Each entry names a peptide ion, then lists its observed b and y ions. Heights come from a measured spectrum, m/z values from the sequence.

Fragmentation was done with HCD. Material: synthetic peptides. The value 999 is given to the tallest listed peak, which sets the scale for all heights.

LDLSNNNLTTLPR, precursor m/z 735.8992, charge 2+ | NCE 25
	{175.12, 42} "y1"
	{229.12, 230} "b2"
	{272.17, 999} "y2"
	{342.20, 145} "b3"
	{385.26, 330} "y3"
	{429.23, 71} "b4"
	{486.30, 319} "y4"
	{521.79, 37} "y9²⁺"
	{543.28, 24} "b5"
	{565.30, 89} "y10²⁺"
	{587.35, 632} "y5"
	{621.84, 349} "y11²⁺"
	{657.32, 51} "b6"
	{679.36, 24} "y12²⁺"
	{700.44, 262} "y6"
	{771.36, 66} "b7"
	{814.48, 274} "y7"
	{884.45, 91} "b8"
	{928.52, 320} "y8"
	{985.49, 33} "b9"
	{1042.56, 414} "y9"
	{1086.54, 32} "b10"
	{1129.60, 626} "y10"
	{1199.63, 56} "b11"
	{1242.68, 85} "y11"
	{1357.71, 42} "y12"

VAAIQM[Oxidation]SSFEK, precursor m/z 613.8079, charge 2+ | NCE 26
	{147.11, 336} "y1"
	{171.11, 999} "b2"
	{242.15, 963} "b3"
	{276.16, 65} "y2"
	{355.23, 174} "b4"
	{423.22, 85} "y3"
	{436.69, 204} "y7²⁺"
	{483.29, 55} "b5"
	{493.24, 265} "y8²⁺"
	{510.26, 80} "y4"
	{528.76, 410} "y9²⁺"
	{564.27, 235} "y10²⁺"
	{597.29, 253} "y5"
	{630.33, 68} "b6"
	{717.36, 76} "b7"
	{744.32, 387} "y6"
	{872.38, 761} "y7"
	{985.47, 245} "y8"
	{1056.50, 426} "y9"
	{1080.50, 73} "b10"
	{1127.54, 134} "y10"

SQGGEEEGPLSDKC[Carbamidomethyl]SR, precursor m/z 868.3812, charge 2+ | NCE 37
	{175.12, 120} "y1"
	{216.10, 332} "b2"
	{262.15, 115} "y2"
	{273.12, 116} "b3"
	{330.14, 52} "b4"
	{422.18, 210} "y3"
	{459.18, 33} "b5"
	{481.74, 67} "y8²⁺"
	{510.25, 185} "y9²⁺"
	{550.28, 751} "y4"
	{574.77, 74} "y10²⁺"
	{588.23, 27} "b6"
	{639.29, 49} "y11²⁺"
	{665.30, 189} "y5"
	{703.81, 18} "y12²⁺"
	{732.33, 36} "y13²⁺"
	{752.34, 449} "y6"
	{760.84, 108} "y14²⁺"
	{865.42, 89} "y7"
	{962.47, 509} "y8"
	{1019.49, 999} "y9"
	{1148.54, 394} "y10"
	{1277.58, 237} "y11"
	{1406.62, 44} "y12"
	{1463.64, 59} "y13"
	{1520.66, 303} "y14"

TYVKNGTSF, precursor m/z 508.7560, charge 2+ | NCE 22
	{166.09, 179} "y1"
	{253.12, 154} "y2"
	{265.12, 515} "b2"
	{364.19, 91} "b3"
	{376.70, 17} "y7²⁺"
	{426.22, 31} "b8²⁺"
	{458.23, 56} "y8²⁺"
	{525.23, 25} "y5"
	{653.33, 266} "y6"
	{752.39, 999} "y7"
	{764.39, 91} "b7"
	{851.43, 103} "b8"
	{915.46, 40} "y8"

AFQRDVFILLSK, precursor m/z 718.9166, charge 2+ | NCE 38
	{147.11, 311} "y1"
	{219.11, 22} "b2"
	{234.14, 764} "y2"
	{347.17, 16} "b3"
	{347.23, 233} "y3"
	{359.19, 50} "b6²⁺"
	{432.72, 58} "b7²⁺"
	{460.31, 99} "y4"
	{489.26, 12} "b8²⁺"
	{503.27, 49} "b4"
	{573.40, 26} "y5"
	{618.30, 155} "b5"
	{717.37, 264} "b6"
	{720.47, 9} "y6"
	{864.44, 999} "b7"
	{934.56, 11} "y8"
	{977.52, 990} "b8"
	{1090.60, 693} "b9"
	{1203.69, 126} "b10"
	{1290.72, 33} "b11"

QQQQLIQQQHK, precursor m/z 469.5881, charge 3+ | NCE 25
	{147.11, 119} "y1"
	{257.12, 291} "b2"
	{270.65, 76} "y4²⁺"
	{284.17, 140} "y2"
	{334.68, 359} "y5²⁺"
	{385.18, 89} "b3"
	{391.22, 624} "y6²⁺"
	{412.23, 81} "y3"
	{447.76, 675} "y7²⁺"
	{511.79, 615} "y8²⁺"
	{513.24, 317} "b4"
	{540.29, 315} "y4"
	{575.82, 727} "y9²⁺"
	{626.33, 355} "b5"
	{630.83, 37} "b10²⁺"
	{639.85, 65} "y10²⁺"
	{668.35, 999} "y5"
	{739.41, 53} "b6"
	{781.43, 368} "y6"
	{894.52, 86} "y7"

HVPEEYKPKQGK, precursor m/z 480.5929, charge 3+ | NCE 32
	{147.11, 59} "y1"
	{204.13, 102} "y2"
	{237.13, 766} "b2"
	{279.17, 81} "y5²⁺"
	{332.19, 113} "y3"
	{424.75, 84} "y7²⁺"
	{460.29, 45} "y4"
	{463.23, 77} "b4"
	{489.27, 33} "y8²⁺"
	{553.80, 41} "y9²⁺"
	{557.34, 652} "y5"
	{592.27, 101} "b5"
	{602.32, 999} "y10²⁺"
	{651.86, 81} "y11²⁺"
	{685.44, 112} "y6"
	{755.34, 95} "b6"
	{848.50, 70} "y7"
	{977.54, 94} "y8"
	{1106.58, 53} "y9"

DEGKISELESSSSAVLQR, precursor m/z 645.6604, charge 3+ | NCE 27
	{175.12, 219} "y1"
	{245.08, 388} "b2"
	{302.10, 31} "b3"
	{303.18, 288} "y2"
	{337.20, 41} "y6²⁺"
	{380.18, 32} "b7²⁺"
	{380.72, 74} "y7²⁺"
	{416.26, 754} "y3"
	{430.19, 112} "b4"
	{436.72, 117} "b8²⁺"
	{467.75, 32} "y9²⁺"
	{501.24, 370} "b9²⁺"
	{515.33, 905} "y4"
	{532.27, 28} "y10²⁺"
	{543.28, 144} "b5"
	{544.76, 286} "b10²⁺"
	{586.37, 829} "y5"
	{588.27, 32} "b11²⁺"
	{630.31, 107} "b6"
	{673.40, 999} "y6"
	{759.35, 509} "b7"
	{760.43, 881} "y7"
	{817.44, 27} "y15²⁺"
	{845.95, 204} "y16²⁺"
	{847.46, 559} "y8"
	{872.44, 554} "b8"
	{934.50, 690} "y9"
	{1001.48, 450} "b9"
	{1063.54, 141} "y10"
	{1088.51, 128} "b10"
	{1175.54, 31} "b11"

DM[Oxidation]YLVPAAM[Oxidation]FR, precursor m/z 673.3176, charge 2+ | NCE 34
	{175.12, 49} "y1"
	{263.07, 999} "b2"
	{322.19, 24} "y2"
	{354.68, 37} "y6²⁺"
	{404.21, 5} "y7²⁺"
	{426.13, 990} "b3"
	{469.22, 10} "y3"
	{539.22, 215} "b4"
	{611.30, 22} "y5"
	{638.29, 24} "b5"
	{708.35, 844} "y6"
	{807.42, 174} "y7"
	{920.50, 64} "y8"
	{1083.57, 49} "y9"

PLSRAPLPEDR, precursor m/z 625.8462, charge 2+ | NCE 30
	{175.12, 992} "y1"
	{211.14, 104} "b2"
	{290.15, 999} "y2"
	{454.28, 180} "b4"
	{516.24, 158} "y4"
	{520.78, 123} "y9²⁺"
	{525.31, 132} "b5"
	{538.79, 37} "b10²⁺"
	{577.32, 36} "y10²⁺"
	{726.38, 287} "y6"
	{735.45, 283} "b7"
	{797.42, 286} "y7"
	{961.55, 698} "b9"
	{1076.57, 775} "b10"

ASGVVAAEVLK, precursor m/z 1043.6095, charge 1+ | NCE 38
	{147.11, 295} "y1"
	{159.08, 77} "b2"
	{216.10, 246} "b3"
	{260.20, 400} "y2"
	{315.17, 999} "b4"
	{359.27, 183} "y3"
	{414.23, 485} "b5"
	{485.27, 340} "b6"
	{488.31, 130} "y4"
	{556.31, 182} "b7"
	{559.34, 132} "y5"
	{630.38, 106} "y6"
	{685.35, 146} "b8"
	{729.45, 37} "y7"
	{784.42, 20} "b9"